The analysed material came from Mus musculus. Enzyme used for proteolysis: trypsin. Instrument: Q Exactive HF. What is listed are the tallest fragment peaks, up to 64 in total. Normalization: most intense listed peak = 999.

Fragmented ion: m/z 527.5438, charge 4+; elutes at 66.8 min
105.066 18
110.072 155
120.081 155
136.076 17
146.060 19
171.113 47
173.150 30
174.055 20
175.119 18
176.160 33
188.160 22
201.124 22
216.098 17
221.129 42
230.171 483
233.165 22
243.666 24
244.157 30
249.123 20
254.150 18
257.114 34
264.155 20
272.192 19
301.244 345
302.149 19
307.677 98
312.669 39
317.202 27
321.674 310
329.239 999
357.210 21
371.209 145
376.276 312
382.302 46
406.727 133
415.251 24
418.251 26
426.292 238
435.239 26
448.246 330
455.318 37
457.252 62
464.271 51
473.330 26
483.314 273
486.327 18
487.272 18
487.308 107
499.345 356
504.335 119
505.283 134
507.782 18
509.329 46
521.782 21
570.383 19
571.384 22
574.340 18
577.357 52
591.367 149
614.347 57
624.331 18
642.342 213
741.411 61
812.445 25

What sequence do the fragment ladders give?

Precursor m/z 527.5438, charge 4+, neutral mass 2106.146 Da.

y series, C-terminal end first, starting from the mass of water plus a proton (19.018):
y1 376.276: +357.258 = K(+229.16)
y2 504.335: +128.059 = Q
y3 591.367: +87.032 = S
MH+ exceeds the last y ion by 1515.79, corresponding to a gap (residues unknown)

b series read N-terminus first; origin at a proton (1.007):
b1 317.202: +316.195 = S with the terminal +229.16
b2 418.251: +101.049 = T
b3 505.283: +87.032 = S
b4 642.342: +137.059 = H
b5 741.411: +99.069 = V
b6 812.445: +71.034 = A

Joining the ladders at b 812.445 and y 591.367: 704.35 = a gap (residues unknown)

Sequence with mass gaps: (tmt)-STSHVA[704.35 Da]SQK(tmt).

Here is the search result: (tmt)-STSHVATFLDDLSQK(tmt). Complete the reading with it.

704.35: TFLDDL, 704.338 by calculation
Calculated mass 2106.136 Da; observed 2106.146 Da.

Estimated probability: 0.99
Peaks accounted for:
mz,ion
230.171,tag ion
448.246,b(7)-H2O++
376.276,y(1)
321.674,b(4)++
642.342,b(4)
120.081,Imm-F
110.072,Imm-H
591.367,y(3)
371.209,b(5)++
505.283,b(3)
406.727,b(6)++
504.335,y(2)
487.308,y(2)-NH3
457.252,b(7)++
741.411,b(5)
614.347,a(4)
171.113,int(VA)
221.129,int(TF-CO)
312.669,b(4)-H2O++
244.157,y(2)-NH3++
317.202,b(1)
418.251,b(2)
812.445,b(6)
201.124,int(LS)
521.782,b(8)-H2O++
249.123,int(TF)
487.272,b(3)-H2O
624.331,b(4)-H2O
574.340,y(3)-NH3
486.327,y(2)-H2O
216.098,int(SQ)